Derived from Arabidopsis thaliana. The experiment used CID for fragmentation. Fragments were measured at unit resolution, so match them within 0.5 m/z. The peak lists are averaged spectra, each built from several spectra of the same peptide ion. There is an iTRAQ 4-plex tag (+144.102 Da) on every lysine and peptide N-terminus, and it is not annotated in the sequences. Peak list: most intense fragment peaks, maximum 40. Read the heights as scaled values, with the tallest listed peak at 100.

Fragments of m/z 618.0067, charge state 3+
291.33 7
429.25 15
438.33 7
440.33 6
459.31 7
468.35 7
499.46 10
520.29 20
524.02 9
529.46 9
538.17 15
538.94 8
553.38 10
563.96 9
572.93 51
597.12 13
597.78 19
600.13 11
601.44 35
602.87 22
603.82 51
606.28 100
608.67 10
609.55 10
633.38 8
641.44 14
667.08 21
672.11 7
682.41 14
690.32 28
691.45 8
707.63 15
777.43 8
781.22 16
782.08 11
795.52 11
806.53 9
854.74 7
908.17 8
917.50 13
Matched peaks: 291.33: y1, 520.29: y3, 633.38: y4, 690.32: y5, 777.43: y6, 468.35: y8^2, 606.28: y10^2, 641.44: b5, 917.50: b7, 538.17: b9^2, 667.08: b12^2, 529.46: b9-H2O^2, 572.93: b10-H2O^2, 601.44: b11-H2O^2, 691.45: y5 iso1
Best match: AVVQVFEGTSGIDNK
Confidence: near certain, 99%
Monoisotopic mass: 1850.9982 Da | Residues the ladder does not order: A1-V5, F6-E7, G8-T9, D13-N14